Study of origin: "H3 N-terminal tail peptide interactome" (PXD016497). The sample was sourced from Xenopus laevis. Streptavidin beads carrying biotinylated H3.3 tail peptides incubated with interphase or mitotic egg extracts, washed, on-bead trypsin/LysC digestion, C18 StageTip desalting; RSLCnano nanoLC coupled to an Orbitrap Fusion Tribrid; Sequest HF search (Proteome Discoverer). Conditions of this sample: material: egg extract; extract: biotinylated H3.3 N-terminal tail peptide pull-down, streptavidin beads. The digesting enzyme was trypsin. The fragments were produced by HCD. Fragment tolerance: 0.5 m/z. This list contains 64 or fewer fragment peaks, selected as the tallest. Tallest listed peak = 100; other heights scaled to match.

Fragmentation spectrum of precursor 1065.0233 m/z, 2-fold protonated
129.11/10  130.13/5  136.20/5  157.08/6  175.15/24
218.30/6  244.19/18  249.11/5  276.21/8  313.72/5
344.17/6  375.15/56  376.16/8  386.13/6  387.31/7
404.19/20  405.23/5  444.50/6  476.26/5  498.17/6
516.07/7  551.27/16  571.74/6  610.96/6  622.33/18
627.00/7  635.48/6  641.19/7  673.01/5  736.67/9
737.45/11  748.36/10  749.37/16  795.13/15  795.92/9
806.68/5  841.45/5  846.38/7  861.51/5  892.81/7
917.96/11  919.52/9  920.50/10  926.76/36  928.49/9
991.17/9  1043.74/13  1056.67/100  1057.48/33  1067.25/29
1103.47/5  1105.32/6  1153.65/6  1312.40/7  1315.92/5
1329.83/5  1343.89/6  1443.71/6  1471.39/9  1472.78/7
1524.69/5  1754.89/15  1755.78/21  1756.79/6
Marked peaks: 175.15 y1 +R, 375.15 y3 +AE, 244.19 b2 +RS, 841.45 b7, 1343.89 b11, 736.67 b12(2+) +Q, 1754.89 b15 +PAD, 157.08 y1-H2O, 1755.78 y15-NH3, 129.11 a1, 1443.71 a12, 136.20 imm. Y, 376.16 y3 13C, 1756.79 y15-NH3 13C
Proposed peptides:
- RSLSYAYINFQQPADAER, 0.90
Molecular formula: C94H141N27O30 | Error: -0.8 ppm | Measured neutral mass: 2128.032 Da | Residues the ladder does not order: R1-S2, L3-Y7, I8-Q11, P13-D15, A16-E17